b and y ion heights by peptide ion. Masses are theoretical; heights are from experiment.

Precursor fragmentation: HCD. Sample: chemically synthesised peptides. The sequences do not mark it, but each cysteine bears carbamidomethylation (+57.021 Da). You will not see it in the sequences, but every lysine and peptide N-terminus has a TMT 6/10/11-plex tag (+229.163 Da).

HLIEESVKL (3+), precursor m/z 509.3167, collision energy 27
132.102|9 "y1",
240.660|5 "b2++",
297.202|19 "b3++",
338.234|4 "y4++",
361.724|49 "b4++",
367.229|16 "b1",
426.245|50 "b5++",
469.761|39 "b6++",
480.313|46 "b2",
489.360|100 "y2",
588.428|11 "y3",
593.397|32 "b3",
675.460|29 "y4",
697.924|4 "b8++",
722.440|8 "b4",
804.503|15 "y5",
851.482|5 "b5",
933.545|10 "y6",
938.514|6 "b6"

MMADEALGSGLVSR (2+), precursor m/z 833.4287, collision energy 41
175.119|79 "y1",
262.151|18 "y2",
361.211|100 "b1",
430.253|3 "y9++",
474.303|7 "y4",
492.251|44 "b2",
531.325|16 "y5",
563.288|21 "b3",
618.357|8 "y6",
675.378|18 "y7",
678.315|90 "b4",
788.462|12 "y8",
807.358|73 "b5",
859.500|32 "y9",
878.395|88 "b6",
988.542|63 "y10",
991.479|17 "b7",
1048.500|8 "b8",
1103.569|9 "y11",
1135.532|9 "b9",
1174.606|18 "y12",
1192.554|14 "b10",
1305.647|18 "y13",
1491.739|6 "b13"

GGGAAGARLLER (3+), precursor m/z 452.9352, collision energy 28
175.119|53 "y1",
304.162|5 "y2",
343.719|2 "y5++",
401.235|6 "b3",
414.238|18 "b8++",
417.246|9 "y3",
470.780|6 "b9++",
472.272|31 "b4",
527.322|18 "b10++",
530.330|16 "y4",
535.807|3 "y11++",
543.309|10 "b5",
591.843|100 "b11++",
600.330|59 "b6",
671.367|3 "b7"

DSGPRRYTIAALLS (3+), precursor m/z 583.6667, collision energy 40
106.050|10 "y1",
219.134|19 "y2",
345.197|43 "b1",
371.706|2 "b5++",
432.229|3 "b2",
449.756|4 "b6++",
489.251|3 "b3",
581.812|4 "b8++",
638.354|14 "b9++",
659.385|3 "y12++",
673.873|70 "b10++",
702.902|11 "y13++",
709.391|100 "b11++",
742.405|2 "b5",
765.933|22 "b12++"

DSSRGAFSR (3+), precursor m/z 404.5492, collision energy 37
175.119|64 "y1",
262.151|17 "y2",
338.185|11 "b4++",
345.197|39 "b1",
347.193|4 "y6++",
366.696|6 "b5++",
390.709|5 "y7++",
402.214|17 "b6++",
409.219|35 "y3",
432.229|32 "b2",
434.225|58 "y8++",
475.748|11 "b7++",
480.257|20 "y4",
519.261|44 "b3",
537.278|100 "y5"

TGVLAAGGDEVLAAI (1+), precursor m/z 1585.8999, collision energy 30
487.308|42 "b3",
600.392|88 "b4",
671.429|100 "b5",
742.466|96 "b6",
799.488|33 "b7",
856.509|20 "b8",
971.536|58 "b9",
1100.578|97 "b10",
1199.647|73 "b11",
1312.731|67 "b12",
1383.768|64 "b13",
1454.805|45 "b14"

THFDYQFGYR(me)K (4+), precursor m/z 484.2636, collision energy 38
234.642|24 "b2++",
308.176|7 "b3++",
331.218|42 "b1",
355.232|1 "y3++",
365.690|80 "b4++",
376.276|26 "y1",
383.742|13 "y4++",
447.221|6 "b5++",
457.276|42 "y5++",
468.277|100 "b2",
511.251|4 "b6++",
521.306|37 "y6++",
535.279|2 "y10+++",
602.837|67 "y7++",
615.345|4 "b3",
660.351|62 "y8++",
730.372|16 "b4",
733.885|20 "y9++",
766.477|2 "y4",
893.435|3 "b5",
913.546|2 "y5"

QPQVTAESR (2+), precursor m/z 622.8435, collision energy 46
175.119|57 "y1",
262.151|87 "y2",
358.229|100 "b1",
391.194|11 "y3",
455.282|6 "b2",
462.231|12 "y4",
563.278|10 "y5",
583.340|31 "b3",
662.347|11 "y6",
682.409|13 "b4",
783.456|6 "b5",
790.405|6 "y7",
887.458|53 "y8"

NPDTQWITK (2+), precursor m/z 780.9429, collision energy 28
344.213|100 "b1",
376.276|28 "y1",
441.266|5 "b2",
477.323|41 "y2",
556.293|50 "b3",
590.407|23 "y3",
609.340|8 "y8++",
657.341|8 "b4",
776.487|21 "y4",
785.399|20 "b5",
904.545|7 "y5",
971.478|12 "b6",
1005.593|26 "y6",
1084.562|11 "b7",
1120.620|2 "y7",
1185.610|2 "b8",
1217.673|33 "y8"

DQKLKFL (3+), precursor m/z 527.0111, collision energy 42
132.102|2 "y1",
279.170|4 "y2",
345.197|100 "b1",
415.760|23 "b3++",
472.302|19 "b4++",
473.256|23 "b2",
553.889|14 "y5++",
617.918|56 "y6++",
636.428|47 "y3",
749.512|25 "y4",
830.514|7 "b3",
943.598|4 "b4"

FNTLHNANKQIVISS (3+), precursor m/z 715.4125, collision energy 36
193.082|16 "y2",
377.239|6 "b1",
421.740|91 "b5++",
478.761|100 "b6++",
491.282|19 "b2",
514.280|44 "b7++",
592.329|62 "b3",
594.861|3 "y9++",
705.413|97 "b4",
749.930|9 "b9++",
813.959|19 "b10++",
842.472|12 "b5",
870.501|16 "b11++",
920.036|6 "b12++",
1003.635|3 "y7",
1188.715|3 "y9"

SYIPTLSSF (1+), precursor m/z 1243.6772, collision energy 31
317.202|17 "b1",
480.266|85 "b2",
593.350|100 "b3",
651.335|13 "y6",
791.450|17 "b5",
904.534|16 "b6",
991.566|12 "b7",
1078.598|6 "b8"

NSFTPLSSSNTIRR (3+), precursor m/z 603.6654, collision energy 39
175.119|74 "y1",
222.656|2 "y3++",
273.180|5 "y4++",
330.201|3 "y5++",
331.220|3 "y2",
344.213|16 "b1",
373.717|6 "y6++",
417.233|8 "y7++",
431.245|48 "b2",
444.304|3 "y3",
460.749|9 "y8++",
545.352|4 "y4",
565.817|23 "y10++",
578.314|62 "b3",
616.341|6 "y11++",
679.361|100 "b4",
689.875|4 "y12++",
733.392|9 "y13++",
817.939|14 "b13++",
833.459|5 "y7",
889.498|6 "b6",
920.491|9 "y8",
976.530|3 "b7",
1033.575|3 "y9",
1130.628|5 "y10"